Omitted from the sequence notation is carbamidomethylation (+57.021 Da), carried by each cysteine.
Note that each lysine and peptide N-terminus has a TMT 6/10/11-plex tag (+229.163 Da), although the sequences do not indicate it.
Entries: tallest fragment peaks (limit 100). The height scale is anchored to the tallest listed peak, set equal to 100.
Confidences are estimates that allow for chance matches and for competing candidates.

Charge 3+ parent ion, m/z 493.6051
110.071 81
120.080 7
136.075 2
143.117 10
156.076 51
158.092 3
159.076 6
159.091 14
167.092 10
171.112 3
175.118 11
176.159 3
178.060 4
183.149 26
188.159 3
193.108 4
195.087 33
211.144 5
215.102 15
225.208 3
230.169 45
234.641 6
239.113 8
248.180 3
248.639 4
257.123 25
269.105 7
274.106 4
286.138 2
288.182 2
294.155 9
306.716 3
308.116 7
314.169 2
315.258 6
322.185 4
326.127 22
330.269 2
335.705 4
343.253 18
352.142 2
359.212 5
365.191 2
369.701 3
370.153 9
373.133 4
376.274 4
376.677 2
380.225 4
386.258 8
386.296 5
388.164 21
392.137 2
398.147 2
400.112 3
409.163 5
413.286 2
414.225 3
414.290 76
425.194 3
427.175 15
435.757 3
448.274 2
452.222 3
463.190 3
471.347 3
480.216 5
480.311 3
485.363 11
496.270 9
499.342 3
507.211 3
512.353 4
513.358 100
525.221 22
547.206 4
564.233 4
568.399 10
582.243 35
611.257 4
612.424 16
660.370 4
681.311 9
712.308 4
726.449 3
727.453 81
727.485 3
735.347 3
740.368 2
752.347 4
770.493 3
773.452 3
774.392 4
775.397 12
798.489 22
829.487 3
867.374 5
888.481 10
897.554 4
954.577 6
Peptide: LAVVDAVGHMTH
Probability correct: 0.99
Precursor error: +1.4 ppm
Intensity explained: 74%
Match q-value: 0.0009
Protein match: Maestro heat-like repeat-containing protein family member 1 (NEMVEDRAFT_v1g89449, A7RPZ1)
Species: Nematostella vectensis
Order taken from the database: none
Peak identities: 110.071 (imm(H)), 143.117 (int(AV-CO)), 156.076 (y1), 167.092 (int(GH-CO)), 171.112 (int(AV)), 195.087 (int(GH)), 215.102 (int(VD)), 230.169 (cleaved tag), 239.113 (y2-H2O), 257.123 (y2), 269.105 (int(HM)), 286.138 (int(VDA)), 294.155 (int(VGH)), 314.169 (int(VVD)), 315.258 (a1), 326.127 (int(GHM)), 343.253 (b1), 365.191 (int(AVGH)), 370.153 (y3-H2O), 376.677 (y7(2+)), 386.296 (a2), 388.164 (y3), 414.290 (b2), 425.194 (int(VGHM)), 427.175 (int(GHMT)), 485.363 (a3), 507.211 (y4-H2O), 513.358 (b3), 525.221 (y4), 564.233 (y5-H2O), 582.243 (y5), 612.424 (b4), 681.311 (y6), 727.453 (b5), 752.347 (y7), 770.493 (a6), 798.489 (b6), 867.374 (y8), 897.554 (b7), 954.577 (b8)

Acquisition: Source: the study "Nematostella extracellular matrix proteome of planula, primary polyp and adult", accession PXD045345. Origin (species): Nematostella vectensis. Conditions of this sample: material: decellularized mesoglea (extracellular matrix). Digestion protease: trypsin. Tandem mass spectra were obtained on Q Exactive.